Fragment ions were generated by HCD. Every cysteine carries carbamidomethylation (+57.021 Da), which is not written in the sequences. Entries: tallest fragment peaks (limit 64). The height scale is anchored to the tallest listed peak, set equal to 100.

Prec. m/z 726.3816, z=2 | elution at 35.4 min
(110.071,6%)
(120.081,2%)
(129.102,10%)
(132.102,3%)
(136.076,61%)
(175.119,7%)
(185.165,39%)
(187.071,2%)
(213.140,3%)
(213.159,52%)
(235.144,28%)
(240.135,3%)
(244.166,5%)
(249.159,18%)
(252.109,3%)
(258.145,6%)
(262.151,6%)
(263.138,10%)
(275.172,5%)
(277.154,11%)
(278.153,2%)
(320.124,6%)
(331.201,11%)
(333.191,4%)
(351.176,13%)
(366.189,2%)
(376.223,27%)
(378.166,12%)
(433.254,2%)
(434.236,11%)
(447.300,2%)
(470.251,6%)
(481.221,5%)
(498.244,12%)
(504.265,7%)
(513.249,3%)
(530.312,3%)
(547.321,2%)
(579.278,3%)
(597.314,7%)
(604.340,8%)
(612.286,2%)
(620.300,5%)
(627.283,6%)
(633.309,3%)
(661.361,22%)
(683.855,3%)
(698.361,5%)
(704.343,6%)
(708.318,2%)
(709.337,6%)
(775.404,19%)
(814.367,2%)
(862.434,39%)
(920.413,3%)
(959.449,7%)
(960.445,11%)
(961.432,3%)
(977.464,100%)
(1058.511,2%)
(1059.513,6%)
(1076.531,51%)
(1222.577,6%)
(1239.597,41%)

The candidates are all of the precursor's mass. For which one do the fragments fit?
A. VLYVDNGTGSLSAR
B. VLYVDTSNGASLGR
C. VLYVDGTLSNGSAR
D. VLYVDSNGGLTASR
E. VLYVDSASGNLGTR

D. Ion matches (b and y): 9 for A, 8 for B, 9 for C, 15 for D and 10 for E.

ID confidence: 0.99
What each peak is: {"136.076": "Y immonium", "175.119": "y1", "185.165": "a2", "213.159": "b2", "235.144": "YV-28 internal", "249.159": "LY-28 internal", "262.151": "y2", "263.138": "YV internal", "277.154": "LY internal", "333.191": "y3", "376.223": "b3", "378.166": "YVD internal", "434.236": "y4", "547.321": "y5", "604.340": "y6", "620.300": "y12^2+", "661.361": "y7", "775.404": "y8", "862.434": "y9", "959.449": "y10-18", "960.445": "y10-17", "977.464": "y10", "1059.513": "y11-17", "1076.531": "y11", "1222.577": "y12-17", "1239.597": "y12"}